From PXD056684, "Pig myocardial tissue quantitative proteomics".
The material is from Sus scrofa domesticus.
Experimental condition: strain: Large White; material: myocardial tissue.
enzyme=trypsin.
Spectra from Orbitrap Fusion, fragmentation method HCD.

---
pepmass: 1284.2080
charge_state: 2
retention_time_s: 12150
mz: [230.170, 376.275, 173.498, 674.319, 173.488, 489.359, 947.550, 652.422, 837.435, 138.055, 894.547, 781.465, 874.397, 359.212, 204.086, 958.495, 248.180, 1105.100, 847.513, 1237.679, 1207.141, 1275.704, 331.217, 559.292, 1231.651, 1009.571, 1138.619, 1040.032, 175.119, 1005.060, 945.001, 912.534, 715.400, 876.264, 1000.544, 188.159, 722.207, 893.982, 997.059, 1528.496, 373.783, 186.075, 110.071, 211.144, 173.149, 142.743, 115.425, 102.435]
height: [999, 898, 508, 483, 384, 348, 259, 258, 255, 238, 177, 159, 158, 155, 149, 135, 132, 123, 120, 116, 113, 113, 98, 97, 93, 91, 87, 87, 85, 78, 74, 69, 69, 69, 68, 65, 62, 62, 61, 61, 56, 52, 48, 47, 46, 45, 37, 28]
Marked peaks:
cleaved tag: 230.170
a(1): 331.217
b(1): 359.212
y(1): 376.275
y(2): 489.359
b(3): 559.292
y(3): 652.422
b(4): 674.319
b(9)++: 715.400
y(4): 781.465
b(11)++: 837.435
y(10)++: 847.513
b(6): 874.397
b(12)++: 893.982
y(5): 894.547
y(12)++: 947.550
b(13)++: 958.495
y(13)++: 1005.060
y(6): 1009.571
b(14)++: 1040.032
y(15)++: 1105.100
y(7): 1138.619
b(7): 1231.651
y(8): 1237.679
p-NH3++: 1275.704
Suggested sequence: [+229.1629]-EAEDAEK[+229.1629]VVEDIEYLK[+229.1629]
P(correct): 99%
Modifications: a TMT 6/10/11-plex tag on the N-terminus, a TMT 6/10/11-plex tag on K7 and a TMT 6/10/11-plex tag on K16 | Calculated mass: 2566.3987 Da | Error: +1.1 ppm